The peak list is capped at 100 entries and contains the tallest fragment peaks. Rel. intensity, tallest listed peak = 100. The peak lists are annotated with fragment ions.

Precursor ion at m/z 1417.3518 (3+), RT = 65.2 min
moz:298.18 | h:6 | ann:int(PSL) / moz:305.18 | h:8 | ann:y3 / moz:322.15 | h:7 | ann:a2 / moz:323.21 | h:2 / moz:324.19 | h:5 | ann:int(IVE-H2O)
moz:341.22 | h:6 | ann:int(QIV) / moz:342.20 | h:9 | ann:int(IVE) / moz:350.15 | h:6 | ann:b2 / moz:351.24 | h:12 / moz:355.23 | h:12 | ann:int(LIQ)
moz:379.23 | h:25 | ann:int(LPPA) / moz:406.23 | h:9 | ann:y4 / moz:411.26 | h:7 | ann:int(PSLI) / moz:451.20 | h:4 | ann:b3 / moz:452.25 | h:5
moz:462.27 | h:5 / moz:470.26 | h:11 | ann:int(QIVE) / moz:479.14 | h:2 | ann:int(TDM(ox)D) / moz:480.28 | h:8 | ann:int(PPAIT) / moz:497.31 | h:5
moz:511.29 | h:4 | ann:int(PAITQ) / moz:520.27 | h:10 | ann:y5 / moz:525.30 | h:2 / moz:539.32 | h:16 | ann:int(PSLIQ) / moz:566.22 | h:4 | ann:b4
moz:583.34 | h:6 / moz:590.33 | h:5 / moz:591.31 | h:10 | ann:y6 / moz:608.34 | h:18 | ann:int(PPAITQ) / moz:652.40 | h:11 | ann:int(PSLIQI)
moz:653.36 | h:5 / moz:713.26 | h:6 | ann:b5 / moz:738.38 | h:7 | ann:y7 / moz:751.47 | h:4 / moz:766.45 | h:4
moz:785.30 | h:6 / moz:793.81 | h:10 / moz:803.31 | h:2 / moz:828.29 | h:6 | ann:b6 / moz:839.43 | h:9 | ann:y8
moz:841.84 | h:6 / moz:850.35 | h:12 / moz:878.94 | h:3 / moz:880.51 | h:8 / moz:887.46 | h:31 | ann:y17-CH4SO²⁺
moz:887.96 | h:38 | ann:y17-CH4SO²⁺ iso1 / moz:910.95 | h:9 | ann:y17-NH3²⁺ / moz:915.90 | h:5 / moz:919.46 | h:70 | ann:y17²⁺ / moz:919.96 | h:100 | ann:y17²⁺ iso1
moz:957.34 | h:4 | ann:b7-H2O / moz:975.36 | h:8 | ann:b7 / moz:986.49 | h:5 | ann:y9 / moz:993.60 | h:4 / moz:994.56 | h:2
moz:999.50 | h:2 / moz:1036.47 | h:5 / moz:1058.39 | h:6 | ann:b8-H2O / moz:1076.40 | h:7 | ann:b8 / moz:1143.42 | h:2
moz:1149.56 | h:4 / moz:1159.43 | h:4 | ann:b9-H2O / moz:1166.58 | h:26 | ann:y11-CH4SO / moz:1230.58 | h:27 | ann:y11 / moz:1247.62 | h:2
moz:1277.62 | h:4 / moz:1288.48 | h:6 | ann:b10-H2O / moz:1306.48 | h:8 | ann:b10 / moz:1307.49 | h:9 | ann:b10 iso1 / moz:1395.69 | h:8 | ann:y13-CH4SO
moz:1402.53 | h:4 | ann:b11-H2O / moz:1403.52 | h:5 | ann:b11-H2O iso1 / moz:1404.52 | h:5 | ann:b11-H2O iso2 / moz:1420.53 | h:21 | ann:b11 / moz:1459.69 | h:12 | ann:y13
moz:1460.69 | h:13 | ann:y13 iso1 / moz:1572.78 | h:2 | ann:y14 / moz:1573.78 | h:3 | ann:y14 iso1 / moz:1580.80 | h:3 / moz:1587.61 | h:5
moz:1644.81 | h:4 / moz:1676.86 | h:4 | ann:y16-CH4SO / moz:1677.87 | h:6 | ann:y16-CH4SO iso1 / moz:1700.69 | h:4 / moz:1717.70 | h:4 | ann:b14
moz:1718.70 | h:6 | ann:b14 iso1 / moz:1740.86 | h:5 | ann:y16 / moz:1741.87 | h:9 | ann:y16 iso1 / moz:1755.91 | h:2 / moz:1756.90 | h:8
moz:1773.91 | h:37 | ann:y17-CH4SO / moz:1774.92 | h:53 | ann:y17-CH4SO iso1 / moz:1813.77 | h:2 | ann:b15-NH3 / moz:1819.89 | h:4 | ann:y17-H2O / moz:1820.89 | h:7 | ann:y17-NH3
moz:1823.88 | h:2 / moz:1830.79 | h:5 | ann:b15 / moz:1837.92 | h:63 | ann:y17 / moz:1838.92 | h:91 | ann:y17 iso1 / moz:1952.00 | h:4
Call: YWTDM(ox)DFTTENPSLIQIVELPPAITQPM(ox)FTFANTGTK
Est. probability: 99%
Mods: oxidation on M5 and oxidation on M28 | Chemical formula: C193H289N43O61S2 | Mass error: +1.4 ppm | Share of listed intensity explained: 85% | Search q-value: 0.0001 | Protein match: Copper amine oxidase-like domain-containing protein (Cthe_1912, A3DGQ2) | Position in protein: 113-149 | Protein's organism: Acetivibrio thermocellus | Precursor neutral mass: 4249.034 Da | Residues the ladder does not order: Y1-W2, T9-E10, P12-L14, Q16-L20, P22-A23, T25-Q26, P27-M28, G35-K37

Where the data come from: Cleaved with trypsin. Fragmentation was carried out by HCD, with Q Exactive as the instrument.